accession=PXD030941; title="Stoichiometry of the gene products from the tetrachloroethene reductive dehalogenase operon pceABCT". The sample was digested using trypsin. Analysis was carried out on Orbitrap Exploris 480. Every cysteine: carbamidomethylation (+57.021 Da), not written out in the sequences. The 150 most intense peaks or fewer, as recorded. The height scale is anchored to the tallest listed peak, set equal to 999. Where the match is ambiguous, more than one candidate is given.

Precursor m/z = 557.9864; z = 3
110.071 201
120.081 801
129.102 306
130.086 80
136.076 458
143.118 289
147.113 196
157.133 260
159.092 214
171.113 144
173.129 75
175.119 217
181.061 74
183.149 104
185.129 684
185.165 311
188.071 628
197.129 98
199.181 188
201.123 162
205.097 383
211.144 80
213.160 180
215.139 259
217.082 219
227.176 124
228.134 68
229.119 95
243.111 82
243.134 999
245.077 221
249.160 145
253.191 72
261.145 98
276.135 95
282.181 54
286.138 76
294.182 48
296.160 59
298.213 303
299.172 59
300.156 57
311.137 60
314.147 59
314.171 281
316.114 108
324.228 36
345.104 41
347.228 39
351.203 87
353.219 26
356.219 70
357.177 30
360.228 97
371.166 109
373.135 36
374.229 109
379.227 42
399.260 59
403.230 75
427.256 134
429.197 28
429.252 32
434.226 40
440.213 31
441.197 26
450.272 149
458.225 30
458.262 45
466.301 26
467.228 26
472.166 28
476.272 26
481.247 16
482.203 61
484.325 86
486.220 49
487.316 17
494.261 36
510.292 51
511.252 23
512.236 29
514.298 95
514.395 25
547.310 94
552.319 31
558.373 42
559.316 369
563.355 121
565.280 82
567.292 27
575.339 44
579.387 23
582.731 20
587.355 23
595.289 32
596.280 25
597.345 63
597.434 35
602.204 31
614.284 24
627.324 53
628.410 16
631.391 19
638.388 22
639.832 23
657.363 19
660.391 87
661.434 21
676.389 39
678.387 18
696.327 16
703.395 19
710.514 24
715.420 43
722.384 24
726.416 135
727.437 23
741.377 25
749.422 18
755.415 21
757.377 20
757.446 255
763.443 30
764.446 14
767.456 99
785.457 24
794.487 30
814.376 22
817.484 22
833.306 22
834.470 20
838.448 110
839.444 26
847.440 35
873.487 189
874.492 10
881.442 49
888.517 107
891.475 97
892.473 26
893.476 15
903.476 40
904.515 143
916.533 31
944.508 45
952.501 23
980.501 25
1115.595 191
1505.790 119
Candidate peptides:
* ILAMPALAGGTTVELSK (0.90)
Modified residues: none | Monoisotopic mass: 1670.9277 Da | Observed mass: 1670.937 Da
Fragment assignments: y1-H2O (129.10), b3 (298.21), y1 (147.11), a2 (199.18), b2 (227.18), y9 (891.48), y1-NH3 (130.09), b6 (597.35), y4-H2O (458.26), y10-H2O (944.51), y5 (575.34), y6 (676.39), y3 (347.23), b4 (429.25), y9 13C (892.47), y4 (476.27), y9 13C2 (893.48)